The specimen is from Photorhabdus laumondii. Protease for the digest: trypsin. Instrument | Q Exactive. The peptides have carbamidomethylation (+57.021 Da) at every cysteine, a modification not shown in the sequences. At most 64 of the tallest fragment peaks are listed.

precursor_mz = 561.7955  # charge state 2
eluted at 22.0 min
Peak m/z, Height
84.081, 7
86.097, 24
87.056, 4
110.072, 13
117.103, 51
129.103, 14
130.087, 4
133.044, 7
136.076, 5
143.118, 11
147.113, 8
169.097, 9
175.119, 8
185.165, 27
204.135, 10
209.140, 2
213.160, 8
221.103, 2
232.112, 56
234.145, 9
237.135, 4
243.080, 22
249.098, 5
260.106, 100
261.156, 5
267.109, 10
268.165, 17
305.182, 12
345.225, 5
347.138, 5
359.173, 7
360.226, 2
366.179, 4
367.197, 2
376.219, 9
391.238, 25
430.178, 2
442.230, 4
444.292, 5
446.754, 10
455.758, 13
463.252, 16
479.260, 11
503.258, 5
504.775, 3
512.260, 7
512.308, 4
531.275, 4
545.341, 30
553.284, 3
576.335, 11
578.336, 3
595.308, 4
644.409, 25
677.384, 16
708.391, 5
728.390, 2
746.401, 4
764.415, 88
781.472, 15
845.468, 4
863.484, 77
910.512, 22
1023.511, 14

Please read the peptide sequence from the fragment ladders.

The precursor ion at m/z 561.7955 carries charge 2+, so its neutral mass is 1121.576 Da.

The y ladder begins at 19.018 (water plus a proton) and is read from the C-terminus:
y1 147.113: +128.095 = K
y2 234.145: +87.032 = S
y3 305.182: +71.037 = A
y4 376.219: +71.037 = A
y5 463.252: +87.033 = S
y6 576.335: +113.083 = L/I
y7 677.384: +101.049 = T
y8 764.415: +87.031 = S
y9 863.484: +99.069 = V
y10 1023.511: +160.027 = C(+57.02)
The last y ion falls 99.07 short of MH+, which corresponds to V

b series, read from the N-terminus, beginning at a proton (1.007):
b2 260.106: +259.099 = a gap that may be C(+57.02) + V, or M + Q (this step gives no order)
b3 359.173: +99.067 = V

The peptide comes out as VCVSTLSAASK, calculated mass 1121.575 Da. Telling L from I takes more than these masses.

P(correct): 99%
Annotated peaks:
- 84.081: Imm-K-NH3
- 86.097: Imm-L/I
- 129.103: y(1)-H2O
- 130.087: y(1)-NH3
- 133.044: Imm-C(cam)
- 147.113: y(1)
- 232.112: a(2)
- 234.145: y(2)
- 260.106: b(2)
- 305.182: y(3)
- 347.138: internal CVS
- 359.173: b(3)
- 376.219: y(4)
- 463.252: y(5)
- 503.258: y(10)-H2O^2
- 512.260: y(10)^2
- 553.284: precursor-NH3^2
- 576.335: y(6)
- 677.384: y(7)
- 746.401: y(8)-H2O
- 764.415: y(8)
- 845.468: y(9)-H2O
- 863.484: y(9)
- 1023.511: y(10)
Probable second peptide in the scan: VIEHVTVAVR (2+), giving y(1) 175.119, b(2) 213.160, y(3) 345.225, y(4) 444.292, b(4) 479.260, y(5) 545.341, b(5) 578.336, y(6) 644.409, y(7) 781.472, y(8) 910.512